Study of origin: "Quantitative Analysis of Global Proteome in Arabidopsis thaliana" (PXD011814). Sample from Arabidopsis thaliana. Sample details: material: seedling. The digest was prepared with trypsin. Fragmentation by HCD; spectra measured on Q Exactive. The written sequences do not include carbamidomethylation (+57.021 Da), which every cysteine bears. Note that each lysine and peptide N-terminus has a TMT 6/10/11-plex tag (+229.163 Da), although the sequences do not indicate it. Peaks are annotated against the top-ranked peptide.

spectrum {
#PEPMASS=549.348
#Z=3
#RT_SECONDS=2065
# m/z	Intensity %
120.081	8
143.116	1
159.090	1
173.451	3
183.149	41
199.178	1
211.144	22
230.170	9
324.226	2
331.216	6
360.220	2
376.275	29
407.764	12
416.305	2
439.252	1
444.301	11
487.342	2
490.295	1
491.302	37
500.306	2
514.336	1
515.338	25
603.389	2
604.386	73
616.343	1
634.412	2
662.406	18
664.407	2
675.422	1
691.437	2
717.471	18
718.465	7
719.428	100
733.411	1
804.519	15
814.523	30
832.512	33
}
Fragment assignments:
| m/z | ion |
|---|---|
| 719.43 | b5 |
| 604.39 | y3 |
| 183.15 | internal IP-CO |
| 491.30 | y2 |
| 832.51 | b6 |
| 814.52 | y5 |
| 376.28 | y1 |
| 515.34 | b3 |
| 211.14 | internal IP |
| 717.47 | y4 |
| 662.41 | b4 |
| 804.52 | a6 |
| 407.76 | y5 2+ |
| 444.30 | b2 |
| 230.17 | whole tag |
| 120.08 | Imm-F |
| 331.22 | b1 |
| 634.41 | a4 |
| 691.44 | a5 |
| 487.34 | a3 |
| 324.23 | internal IPI |
| 416.31 | a2 |
| 439.25 | internal PIID |
Proposed sequence: TLAFGIPIIDK - very strong, 99%
Modifications: only the fixed ones | Explained intensity: 95% | Bond coverage: 10 of 10 | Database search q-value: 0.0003 | Residues the ladder does not order: none